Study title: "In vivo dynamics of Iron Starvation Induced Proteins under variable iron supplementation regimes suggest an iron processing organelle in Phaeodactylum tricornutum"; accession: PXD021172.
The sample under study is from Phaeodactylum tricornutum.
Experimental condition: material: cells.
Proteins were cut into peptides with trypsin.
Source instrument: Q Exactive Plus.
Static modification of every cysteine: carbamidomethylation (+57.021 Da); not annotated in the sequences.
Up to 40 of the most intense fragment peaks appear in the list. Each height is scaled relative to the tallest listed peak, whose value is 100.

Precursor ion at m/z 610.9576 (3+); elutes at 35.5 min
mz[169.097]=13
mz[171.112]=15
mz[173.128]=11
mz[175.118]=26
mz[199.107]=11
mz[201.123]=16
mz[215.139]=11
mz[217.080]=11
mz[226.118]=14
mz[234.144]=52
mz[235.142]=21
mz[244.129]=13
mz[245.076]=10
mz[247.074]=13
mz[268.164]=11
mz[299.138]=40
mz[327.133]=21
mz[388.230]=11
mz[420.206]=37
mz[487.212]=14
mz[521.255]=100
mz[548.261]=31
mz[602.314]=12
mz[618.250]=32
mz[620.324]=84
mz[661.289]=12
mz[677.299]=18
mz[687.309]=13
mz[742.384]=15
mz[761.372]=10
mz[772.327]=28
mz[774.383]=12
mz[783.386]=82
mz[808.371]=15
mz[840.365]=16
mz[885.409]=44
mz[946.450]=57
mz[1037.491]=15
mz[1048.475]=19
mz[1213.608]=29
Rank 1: MDDKQPGIYYVTGESK [firm, 99%]
Modified residues: none
Elemental formula: C80H123N19O28S
Theoretical neutral mass: 1829.8506 Da
Matched intensity: 74%
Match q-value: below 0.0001
Species: Phaeodactylum tricornutum
Precursor neutral mass: 1829.851 Da
Stretches of unproven order: M1-D2, D3-Q5, P6-G7, G13-E14, S15-K16
Explained peaks:
521.255 y5
620.324 y6
783.386 y7
946.450 y8
234.144 y2
885.409 b8
299.138 int(YY-CO)
420.206 y4
618.250 b5
1213.608 y11
772.327 b7
327.133 int(YY)
1048.475 b9
201.123 int(VT)
171.112 int(GI)
226.118 int(QP)
487.212 int(DDKQ)
244.129 int(DK)
247.074 b2
602.314 y6-H2O
173.128 int(VT-CO)
268.164 int(PGI)
217.080 int(ES)